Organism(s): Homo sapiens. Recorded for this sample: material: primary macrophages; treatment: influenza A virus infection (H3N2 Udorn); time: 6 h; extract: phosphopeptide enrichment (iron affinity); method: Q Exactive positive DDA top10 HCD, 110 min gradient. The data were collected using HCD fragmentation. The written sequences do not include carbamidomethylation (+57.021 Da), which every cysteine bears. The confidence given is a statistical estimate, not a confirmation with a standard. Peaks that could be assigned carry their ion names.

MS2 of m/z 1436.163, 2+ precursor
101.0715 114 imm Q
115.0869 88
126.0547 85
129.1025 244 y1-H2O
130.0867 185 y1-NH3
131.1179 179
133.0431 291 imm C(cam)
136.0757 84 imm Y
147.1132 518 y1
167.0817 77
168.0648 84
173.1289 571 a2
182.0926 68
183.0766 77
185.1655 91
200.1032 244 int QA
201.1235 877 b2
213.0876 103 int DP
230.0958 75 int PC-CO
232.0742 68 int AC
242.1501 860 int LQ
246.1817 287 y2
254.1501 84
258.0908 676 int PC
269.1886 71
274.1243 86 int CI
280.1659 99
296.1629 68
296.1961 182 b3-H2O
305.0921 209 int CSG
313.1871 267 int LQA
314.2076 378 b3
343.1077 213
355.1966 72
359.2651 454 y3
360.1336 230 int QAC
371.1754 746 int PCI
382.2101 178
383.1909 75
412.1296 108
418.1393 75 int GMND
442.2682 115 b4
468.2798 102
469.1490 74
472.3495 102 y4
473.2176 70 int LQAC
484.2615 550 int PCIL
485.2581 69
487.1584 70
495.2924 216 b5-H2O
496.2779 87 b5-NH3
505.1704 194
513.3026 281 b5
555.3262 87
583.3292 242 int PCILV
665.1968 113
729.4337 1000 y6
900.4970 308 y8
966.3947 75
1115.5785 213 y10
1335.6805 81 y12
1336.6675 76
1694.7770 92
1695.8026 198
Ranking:
- SLLQACSGMNDPDFGYSQGNPCILVK (0.90)
Modified residues: only the fixed ones; Share of listed intensity explained: 79%; Bonds covered: 12 of 25; Protein: Sodium/potassium-transporting ATPase subunit beta-3 (ATP1B3, P54709); Position in protein: 149-174; Precursor neutral mass: 2870.311 Da; Order not shown by the fragments: S1-L2, C6-F14, G15-Y16, S17-Q18, G19-N20, P21-C22